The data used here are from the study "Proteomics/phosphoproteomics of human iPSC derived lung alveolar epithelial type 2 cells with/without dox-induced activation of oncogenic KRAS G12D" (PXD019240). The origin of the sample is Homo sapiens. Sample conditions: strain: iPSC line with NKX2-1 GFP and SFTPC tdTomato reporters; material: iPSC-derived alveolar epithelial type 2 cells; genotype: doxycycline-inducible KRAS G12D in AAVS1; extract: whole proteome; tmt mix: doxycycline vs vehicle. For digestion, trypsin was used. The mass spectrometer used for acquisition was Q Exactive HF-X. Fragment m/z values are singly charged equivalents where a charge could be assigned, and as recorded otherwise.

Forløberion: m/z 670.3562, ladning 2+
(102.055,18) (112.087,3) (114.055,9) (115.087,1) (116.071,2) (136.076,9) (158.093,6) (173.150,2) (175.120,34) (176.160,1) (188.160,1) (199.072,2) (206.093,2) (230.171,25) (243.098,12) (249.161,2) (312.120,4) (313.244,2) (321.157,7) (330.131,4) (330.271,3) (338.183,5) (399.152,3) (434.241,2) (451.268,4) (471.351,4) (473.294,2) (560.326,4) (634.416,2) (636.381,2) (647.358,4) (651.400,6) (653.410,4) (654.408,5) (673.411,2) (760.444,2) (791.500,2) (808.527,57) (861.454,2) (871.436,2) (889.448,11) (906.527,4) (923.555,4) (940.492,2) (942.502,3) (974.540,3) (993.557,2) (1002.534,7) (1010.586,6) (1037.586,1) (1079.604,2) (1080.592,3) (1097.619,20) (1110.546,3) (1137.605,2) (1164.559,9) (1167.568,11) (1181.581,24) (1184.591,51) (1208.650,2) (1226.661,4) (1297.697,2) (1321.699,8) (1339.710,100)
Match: [Acetyl]-AESSDK[TMT6plex]LYR
Posterior probability: 99%
Mods: acetylation on the N-terminus and a TMT 6/10/11-plex tag on K6
Formula: C55[13C]4H95N14[15N]O20
Precursor mass error: -0.3 ppm
Share of listed intensity explained: 72%
Source protein: Poly [ADP-ribose] polymerase 1 (PARP1, P09874)
Organism: Homo sapiens
Residues whose order the peaks leave open: none
Explained peaks: {"Imm-E": 102.055, "Imm-R-NH3": 112.087, "b1": 114.055, "Imm-Y": 136.076, "y1-NH3": 158.093, "y1": 175.120, "tag ion": 230.171, "b2": 243.098, "b3-H2O": 312.120, "y2-NH3": 321.157, "b3": 330.131, "y2": 338.183, "b4-H2O": 399.152, "y3-NH3": 434.241, "y3": 451.268, "int K[TMT6plex]L": 471.351, "int DK[TMT6plex]": 473.294, "int SDK[TMT6plex]": 560.326, "int K[TMT6plex]LY": 634.416, "int SSDK[TMT6plex]": 647.358, "int SDK[TMT6plex]L": 673.411, "y4-NH3": 791.500, "y4": 808.527, "a6": 861.454, "b6-H2O": 871.436, "b6": 889.448, "y5-NH3": 906.527, "y5": 923.555, "a7": 974.540, "y6-NH3": 993.557, "b7": 1002.534, "y6": 1010.586, "y7-H2O": 1079.604, "y7-NH3": 1080.592, "y7": 1097.619, "y8-H2O": 1208.650, "y8": 1226.661, "parent": 1339.710}